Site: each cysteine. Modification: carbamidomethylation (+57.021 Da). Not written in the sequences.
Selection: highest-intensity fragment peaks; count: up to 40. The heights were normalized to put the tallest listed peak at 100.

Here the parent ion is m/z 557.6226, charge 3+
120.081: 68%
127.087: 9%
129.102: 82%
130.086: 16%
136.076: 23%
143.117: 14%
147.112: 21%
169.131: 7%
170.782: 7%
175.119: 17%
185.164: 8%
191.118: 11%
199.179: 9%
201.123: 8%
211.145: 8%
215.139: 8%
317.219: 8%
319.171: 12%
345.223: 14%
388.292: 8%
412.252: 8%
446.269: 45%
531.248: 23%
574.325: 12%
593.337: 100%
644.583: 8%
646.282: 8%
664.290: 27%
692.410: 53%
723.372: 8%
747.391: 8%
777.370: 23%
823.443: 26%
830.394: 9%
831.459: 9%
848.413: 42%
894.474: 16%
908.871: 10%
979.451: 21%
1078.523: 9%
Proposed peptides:
1. KADEYGIAMVFTGIR | 99%
PTMs: none; Elemental formula: C75H119N19O22S; Monoisotopic mass: 1669.8498 Da; Explained intensity: 64%; Cleavages seen: 8 of 14; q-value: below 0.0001; Species: Bacillus atrophaeus
Fragment matches:
120.081,F immonium
136.076,Y immonium
175.119,y1+
345.223,y3+
446.269,y4+
531.248,b10-NH3++
593.337,y5+
646.282,b6-H2O+
664.290,b6+
692.410,y6+
777.370,b7+
823.443,y7+
830.394,b8-H2O+
848.413,b8+
894.474,y8+
979.451,b9+
1078.523,b10+

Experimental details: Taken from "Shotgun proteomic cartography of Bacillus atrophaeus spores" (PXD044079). The specimen is from Bacillus atrophaeus ATCC 9372. Conditions of this sample: strain: ATCC 9372; material: spores; extract: SDS-PAGE single band, trypsin digest. The digesting enzyme was trypsin. Acquisition instrument: Q Exactive HF.